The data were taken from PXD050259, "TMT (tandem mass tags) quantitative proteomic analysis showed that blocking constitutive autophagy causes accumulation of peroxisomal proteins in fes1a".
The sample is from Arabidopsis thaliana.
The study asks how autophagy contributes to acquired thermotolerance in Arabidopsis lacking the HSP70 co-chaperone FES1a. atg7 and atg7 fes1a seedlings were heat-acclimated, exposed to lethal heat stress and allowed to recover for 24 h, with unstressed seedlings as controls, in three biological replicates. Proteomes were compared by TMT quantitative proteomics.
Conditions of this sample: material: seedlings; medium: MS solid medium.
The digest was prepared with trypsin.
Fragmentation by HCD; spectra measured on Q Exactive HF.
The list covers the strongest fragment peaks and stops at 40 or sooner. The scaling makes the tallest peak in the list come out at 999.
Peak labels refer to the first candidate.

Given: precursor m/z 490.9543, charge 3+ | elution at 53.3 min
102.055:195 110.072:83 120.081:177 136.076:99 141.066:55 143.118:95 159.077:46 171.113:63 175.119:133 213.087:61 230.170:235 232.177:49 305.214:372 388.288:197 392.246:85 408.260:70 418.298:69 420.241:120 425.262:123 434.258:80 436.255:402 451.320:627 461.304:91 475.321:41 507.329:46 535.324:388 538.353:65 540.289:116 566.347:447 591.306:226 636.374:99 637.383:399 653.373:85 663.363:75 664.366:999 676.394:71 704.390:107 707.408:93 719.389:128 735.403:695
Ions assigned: y1 (451.320), y2 (566.347), y3 (637.383), b1 (436.255), b2 (535.324), b3 (664.366), b4 (735.403), a1 (408.260), a2 (507.329), a3 (636.374), a4 (707.408), internal AV-CO (143.118), internal AV (171.113), immonium E (102.055), cleaved tag (305.214)
Peptide call: [TMTpro]-MVEAVADK[TMTpro]
Match confidence: 99%
Competing matches: nothing close
PTMs: a TMTpro tag on the N-terminus and a TMTpro tag on K8
Molecular formula: C52[13C]14H113N11[15N]4O19S
Theoretical neutral mass: 1469.8409 Da
Error: +0.1 ppm
Matched intensity: 66%
Neutral mass: 1469.841 Da
Stretches of unproven order: none